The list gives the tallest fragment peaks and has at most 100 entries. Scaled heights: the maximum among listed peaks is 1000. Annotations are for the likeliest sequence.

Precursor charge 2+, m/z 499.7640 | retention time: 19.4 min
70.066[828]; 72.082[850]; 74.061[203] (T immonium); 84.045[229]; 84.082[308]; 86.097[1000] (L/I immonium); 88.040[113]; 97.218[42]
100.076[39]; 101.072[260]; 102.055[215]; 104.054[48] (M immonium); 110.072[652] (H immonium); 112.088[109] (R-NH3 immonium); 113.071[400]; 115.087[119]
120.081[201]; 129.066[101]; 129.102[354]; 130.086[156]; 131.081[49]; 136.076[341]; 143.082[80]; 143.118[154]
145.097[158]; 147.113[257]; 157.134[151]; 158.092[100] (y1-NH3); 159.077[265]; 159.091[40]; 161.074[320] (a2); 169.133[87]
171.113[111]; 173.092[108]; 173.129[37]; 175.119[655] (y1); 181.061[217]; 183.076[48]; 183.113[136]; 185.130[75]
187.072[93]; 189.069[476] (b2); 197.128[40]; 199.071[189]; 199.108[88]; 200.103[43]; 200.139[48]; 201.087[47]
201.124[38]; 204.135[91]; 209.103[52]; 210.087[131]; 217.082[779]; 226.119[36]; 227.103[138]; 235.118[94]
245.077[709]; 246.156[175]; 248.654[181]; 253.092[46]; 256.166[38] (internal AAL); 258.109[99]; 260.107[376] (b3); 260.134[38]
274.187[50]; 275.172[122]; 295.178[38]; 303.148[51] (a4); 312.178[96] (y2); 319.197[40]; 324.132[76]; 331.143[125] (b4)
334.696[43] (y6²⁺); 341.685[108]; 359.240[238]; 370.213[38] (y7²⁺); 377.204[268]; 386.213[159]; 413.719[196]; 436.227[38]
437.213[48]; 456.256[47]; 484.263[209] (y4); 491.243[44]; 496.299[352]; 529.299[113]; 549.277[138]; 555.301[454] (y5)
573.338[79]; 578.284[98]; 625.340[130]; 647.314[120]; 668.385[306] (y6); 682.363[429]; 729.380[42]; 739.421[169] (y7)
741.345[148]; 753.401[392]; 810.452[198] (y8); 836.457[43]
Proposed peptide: GMAALATAHR (99%)
Modified residues: none
Formula: C41H71N15O12S
Theoretical neutral mass: 997.5127 Da
Explained intensity: 30%
Source protein: Thiamine-monophosphate kinase (thiL, Q1CXQ9)
Position in protein: 104-113
Organism: Myxococcus xanthus
Neutral mass: 997.513 Da

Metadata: The sample material stems from Myxococcus xanthus DK 1622. The sample: strain: DK1622 derivative. The peptides come from proteins digested with trypsin. Instrument = Q Exactive.